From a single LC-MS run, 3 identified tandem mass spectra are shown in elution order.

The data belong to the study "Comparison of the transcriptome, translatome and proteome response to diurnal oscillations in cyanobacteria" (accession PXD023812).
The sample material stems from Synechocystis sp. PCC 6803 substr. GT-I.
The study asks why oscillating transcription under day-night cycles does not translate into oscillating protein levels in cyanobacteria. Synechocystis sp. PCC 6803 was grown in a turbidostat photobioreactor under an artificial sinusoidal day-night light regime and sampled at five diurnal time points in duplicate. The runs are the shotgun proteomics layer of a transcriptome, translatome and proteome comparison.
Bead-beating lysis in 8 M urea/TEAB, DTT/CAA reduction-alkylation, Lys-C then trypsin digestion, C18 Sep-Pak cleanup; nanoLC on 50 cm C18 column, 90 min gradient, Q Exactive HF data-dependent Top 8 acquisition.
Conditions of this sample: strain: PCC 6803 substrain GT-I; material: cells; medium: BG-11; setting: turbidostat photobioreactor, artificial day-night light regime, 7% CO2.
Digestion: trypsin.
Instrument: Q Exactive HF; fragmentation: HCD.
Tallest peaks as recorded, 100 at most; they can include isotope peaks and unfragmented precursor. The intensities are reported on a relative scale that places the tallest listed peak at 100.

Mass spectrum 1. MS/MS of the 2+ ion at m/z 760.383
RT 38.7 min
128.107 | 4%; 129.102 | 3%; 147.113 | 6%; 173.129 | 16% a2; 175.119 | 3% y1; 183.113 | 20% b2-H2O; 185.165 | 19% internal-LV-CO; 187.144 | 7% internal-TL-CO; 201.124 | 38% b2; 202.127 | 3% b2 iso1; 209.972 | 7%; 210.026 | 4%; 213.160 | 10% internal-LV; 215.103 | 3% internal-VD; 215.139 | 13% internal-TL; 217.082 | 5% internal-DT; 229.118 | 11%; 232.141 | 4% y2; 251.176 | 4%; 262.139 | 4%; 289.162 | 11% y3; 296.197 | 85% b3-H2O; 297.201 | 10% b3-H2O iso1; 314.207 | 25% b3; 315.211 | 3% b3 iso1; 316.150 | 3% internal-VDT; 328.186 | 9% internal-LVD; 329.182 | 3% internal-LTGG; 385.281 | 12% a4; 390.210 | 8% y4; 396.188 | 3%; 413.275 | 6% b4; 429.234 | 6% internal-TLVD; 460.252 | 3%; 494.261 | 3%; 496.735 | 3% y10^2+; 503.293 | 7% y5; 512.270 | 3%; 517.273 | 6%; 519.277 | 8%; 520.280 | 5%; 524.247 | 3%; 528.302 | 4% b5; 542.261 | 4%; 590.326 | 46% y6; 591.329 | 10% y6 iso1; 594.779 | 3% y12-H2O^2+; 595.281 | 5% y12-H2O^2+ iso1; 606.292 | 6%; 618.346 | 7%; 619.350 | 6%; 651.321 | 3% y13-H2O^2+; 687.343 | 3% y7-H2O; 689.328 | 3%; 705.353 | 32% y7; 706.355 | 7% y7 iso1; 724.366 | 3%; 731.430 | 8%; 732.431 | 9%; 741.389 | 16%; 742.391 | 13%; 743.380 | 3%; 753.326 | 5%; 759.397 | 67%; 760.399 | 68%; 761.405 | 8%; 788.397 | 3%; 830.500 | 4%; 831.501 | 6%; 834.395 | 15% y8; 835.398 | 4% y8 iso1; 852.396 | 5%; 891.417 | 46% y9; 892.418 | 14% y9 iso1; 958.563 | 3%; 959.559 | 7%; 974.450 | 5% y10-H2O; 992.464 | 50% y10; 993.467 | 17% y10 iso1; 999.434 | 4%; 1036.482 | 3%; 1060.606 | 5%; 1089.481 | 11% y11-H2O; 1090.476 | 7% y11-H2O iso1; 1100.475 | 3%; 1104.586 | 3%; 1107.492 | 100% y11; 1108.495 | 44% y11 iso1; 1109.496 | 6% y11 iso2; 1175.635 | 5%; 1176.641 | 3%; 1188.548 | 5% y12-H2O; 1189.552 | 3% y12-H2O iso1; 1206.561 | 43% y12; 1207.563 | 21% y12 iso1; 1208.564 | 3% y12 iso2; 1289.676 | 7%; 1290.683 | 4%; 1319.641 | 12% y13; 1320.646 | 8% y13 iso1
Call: VTLVDTGEN(deam)SLTGGR
ID confidence: 0.99
Modifications: deamidation on N9 | Theoretical neutral mass: 1518.7526 Da | Intensity explained: 70% | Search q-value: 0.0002 | Protein's organism: Synechocystis sp. | Precursor neutral mass: 1518.751 Da

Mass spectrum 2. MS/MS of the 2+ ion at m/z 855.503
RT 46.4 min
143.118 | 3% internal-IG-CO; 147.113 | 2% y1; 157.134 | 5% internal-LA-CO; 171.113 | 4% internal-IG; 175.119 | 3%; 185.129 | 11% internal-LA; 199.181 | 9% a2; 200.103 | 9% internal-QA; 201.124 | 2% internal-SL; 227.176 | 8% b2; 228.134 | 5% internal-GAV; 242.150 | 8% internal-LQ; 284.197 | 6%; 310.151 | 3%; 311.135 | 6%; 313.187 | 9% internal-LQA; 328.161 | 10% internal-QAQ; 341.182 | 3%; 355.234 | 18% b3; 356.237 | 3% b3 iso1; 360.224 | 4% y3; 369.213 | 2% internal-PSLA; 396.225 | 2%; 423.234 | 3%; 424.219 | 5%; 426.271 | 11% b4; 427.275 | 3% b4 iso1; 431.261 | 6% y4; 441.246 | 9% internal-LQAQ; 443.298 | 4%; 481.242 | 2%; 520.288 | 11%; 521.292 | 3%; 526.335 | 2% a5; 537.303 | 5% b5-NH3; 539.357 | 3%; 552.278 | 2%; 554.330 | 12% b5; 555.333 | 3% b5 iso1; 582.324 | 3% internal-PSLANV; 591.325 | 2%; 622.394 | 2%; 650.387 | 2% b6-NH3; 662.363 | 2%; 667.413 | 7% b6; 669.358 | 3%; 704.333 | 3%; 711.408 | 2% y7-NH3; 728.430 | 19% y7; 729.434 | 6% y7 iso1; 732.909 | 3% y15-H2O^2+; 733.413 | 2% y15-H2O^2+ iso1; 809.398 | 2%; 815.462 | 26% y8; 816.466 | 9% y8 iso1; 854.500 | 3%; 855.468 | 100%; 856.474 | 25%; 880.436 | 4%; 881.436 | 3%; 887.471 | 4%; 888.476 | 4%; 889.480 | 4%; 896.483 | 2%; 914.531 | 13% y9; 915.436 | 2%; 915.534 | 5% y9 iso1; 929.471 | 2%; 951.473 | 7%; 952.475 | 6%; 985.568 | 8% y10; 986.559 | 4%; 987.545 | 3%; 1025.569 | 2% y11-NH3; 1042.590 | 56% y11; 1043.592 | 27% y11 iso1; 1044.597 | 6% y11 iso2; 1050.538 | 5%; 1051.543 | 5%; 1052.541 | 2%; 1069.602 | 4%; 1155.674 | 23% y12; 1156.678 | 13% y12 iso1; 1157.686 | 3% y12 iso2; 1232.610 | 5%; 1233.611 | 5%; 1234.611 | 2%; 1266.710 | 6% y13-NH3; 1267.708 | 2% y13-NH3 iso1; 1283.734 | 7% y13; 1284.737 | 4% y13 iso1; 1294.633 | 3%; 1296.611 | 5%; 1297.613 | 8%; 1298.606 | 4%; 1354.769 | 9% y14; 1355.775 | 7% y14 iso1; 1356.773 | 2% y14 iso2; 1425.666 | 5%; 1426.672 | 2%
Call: LLQAQIGAVSPSLANVK at M+1
ID confidence: 0.99
Modifications: none | Theoretical neutral mass: 1707.9883 Da | Intensity explained: 59% | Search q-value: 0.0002 | Protein's organism: Synechocystis sp. | Precursor neutral mass: 1708.991 Da (M+1 peak)

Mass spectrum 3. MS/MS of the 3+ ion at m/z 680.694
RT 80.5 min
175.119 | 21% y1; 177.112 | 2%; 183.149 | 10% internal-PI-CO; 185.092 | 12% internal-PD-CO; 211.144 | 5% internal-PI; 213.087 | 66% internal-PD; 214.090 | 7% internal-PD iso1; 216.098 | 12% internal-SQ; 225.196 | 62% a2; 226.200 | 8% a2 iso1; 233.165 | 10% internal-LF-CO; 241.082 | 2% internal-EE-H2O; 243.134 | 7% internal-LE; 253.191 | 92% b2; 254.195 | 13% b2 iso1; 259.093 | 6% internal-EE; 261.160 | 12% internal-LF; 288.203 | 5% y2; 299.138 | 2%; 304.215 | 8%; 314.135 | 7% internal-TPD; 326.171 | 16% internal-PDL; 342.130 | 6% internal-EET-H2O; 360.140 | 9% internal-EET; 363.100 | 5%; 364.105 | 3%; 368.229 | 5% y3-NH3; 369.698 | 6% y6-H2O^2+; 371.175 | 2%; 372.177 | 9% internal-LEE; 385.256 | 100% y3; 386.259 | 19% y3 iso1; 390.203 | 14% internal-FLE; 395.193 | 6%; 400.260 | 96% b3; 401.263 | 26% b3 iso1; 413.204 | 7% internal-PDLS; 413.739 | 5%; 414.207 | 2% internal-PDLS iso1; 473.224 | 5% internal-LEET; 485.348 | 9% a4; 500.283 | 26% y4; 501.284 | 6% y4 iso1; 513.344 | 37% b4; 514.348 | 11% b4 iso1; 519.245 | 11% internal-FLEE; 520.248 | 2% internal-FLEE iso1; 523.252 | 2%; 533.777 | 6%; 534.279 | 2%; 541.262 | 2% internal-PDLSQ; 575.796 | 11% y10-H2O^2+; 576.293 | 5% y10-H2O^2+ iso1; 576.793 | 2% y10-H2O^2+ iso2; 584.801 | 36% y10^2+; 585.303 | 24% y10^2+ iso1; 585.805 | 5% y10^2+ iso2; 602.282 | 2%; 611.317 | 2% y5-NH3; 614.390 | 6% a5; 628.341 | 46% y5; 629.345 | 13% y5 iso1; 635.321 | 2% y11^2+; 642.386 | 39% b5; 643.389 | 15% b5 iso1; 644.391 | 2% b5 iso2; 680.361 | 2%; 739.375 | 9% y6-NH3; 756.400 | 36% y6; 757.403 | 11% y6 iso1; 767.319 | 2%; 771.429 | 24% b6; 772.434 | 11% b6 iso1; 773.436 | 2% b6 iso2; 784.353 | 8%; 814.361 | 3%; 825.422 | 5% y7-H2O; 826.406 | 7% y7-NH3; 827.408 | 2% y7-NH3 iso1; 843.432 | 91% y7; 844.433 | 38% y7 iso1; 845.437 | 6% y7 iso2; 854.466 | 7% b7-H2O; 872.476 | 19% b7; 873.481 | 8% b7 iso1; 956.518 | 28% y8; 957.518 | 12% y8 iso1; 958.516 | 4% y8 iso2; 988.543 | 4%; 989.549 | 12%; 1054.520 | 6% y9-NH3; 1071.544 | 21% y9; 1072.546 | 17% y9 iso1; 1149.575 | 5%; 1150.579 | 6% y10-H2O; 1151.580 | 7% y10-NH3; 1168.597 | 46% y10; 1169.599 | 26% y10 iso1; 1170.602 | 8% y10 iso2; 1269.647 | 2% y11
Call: (+26)-ILFLEETPDLSQQDPIR
ID confidence: 0.90
Modifications: an acetaldehyde adduct on the N-terminus | Theoretical neutral mass: 2039.0575 Da | Intensity explained: 95% | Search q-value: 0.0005 | Protein's organism: Synechocystis sp. | Precursor neutral mass: 2039.060 Da